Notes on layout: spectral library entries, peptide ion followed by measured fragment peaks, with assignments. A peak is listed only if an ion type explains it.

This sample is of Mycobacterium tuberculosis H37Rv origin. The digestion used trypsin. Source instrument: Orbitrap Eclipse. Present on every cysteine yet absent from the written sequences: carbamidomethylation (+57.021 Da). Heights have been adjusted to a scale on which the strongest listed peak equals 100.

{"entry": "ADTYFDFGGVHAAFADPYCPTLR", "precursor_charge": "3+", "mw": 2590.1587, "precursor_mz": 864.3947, "mz": [906.451, 1071.503, 237.123, 1071.001, 288.119, 270.109, 1310.622, 136.075, 1021.480, 486.305, 1239.584, 1092.517, 997.467, 939.955, 405.177, 646.335, 453.730, 1381.655, 759.863, 175.118, 809.402, 866.423, 120.080, 265.119, 1152.534, 187.071, 433.171, 334.141, 110.071, 209.103, 159.076, 377.145], "RelativeIntensity": [100, 35, 21, 21, 21, 18, 17, 17, 16, 16, 14, 14, 14, 14, 12, 12, 12, 11, 9, 8, 7, 7, 7, 7, 7, 7, 6, 5, 5, 4, 4, 4], "assignment": ["y7", "y19^2+ M+1", "int. TY-CO", "y19^2+", "b3", "b3-H2O", "y11", "immonium Y", "y8", "y4", "y10", "y9", "y18^2+", "y17^2+", "int. AFAD", "y5", "y7^2+", "y12", "y13^2+", "y1", "y6", "y16^2+", "immonium F", "int. TY", "y20^2+", "b2", "b4-H2O", "int. FAD", "immonium H", "int. HA", "a2", "int. DFGG"]}
Estimated confidence: 0.99

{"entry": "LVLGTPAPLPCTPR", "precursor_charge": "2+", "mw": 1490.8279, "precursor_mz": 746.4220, "mz": [1008.530, 840.441, 630.305, 185.165, 1166.598, 213.160, 254.150, 911.477, 1279.682, 420.725, 991.509, 272.163, 1109.578, 371.231, 990.511, 504.770, 183.150, 211.145, 456.319, 574.798, 466.305, 1148.584, 546.288, 169.097, 613.277, 484.314, 141.102], "RelativeIntensity": [100, 41, 23, 18, 17, 14, 9, 9, 8, 8, 8, 7, 5, 5, 4, 4, 4, 3, 3, 3, 3, 3, 3, 3, 2, 2, 2], "assignment": ["y9", "y7", "y5", "a2", "y11", "b2", "int. LGT-H2O", "y8", "y12", "y7^2+", "y9-NH3", "int. LGT", "y10", "int. VLGT", "y9-H2O", "y9^2+", "int. PL-CO", "int. PL", "a5", "y11-H2O^2+", "b5-H2O", "y11-H2O", "y10-H2O^2+", "int. PA", "y5-NH3", "b5", "int. PA-CO"]}
Estimated confidence: 0.99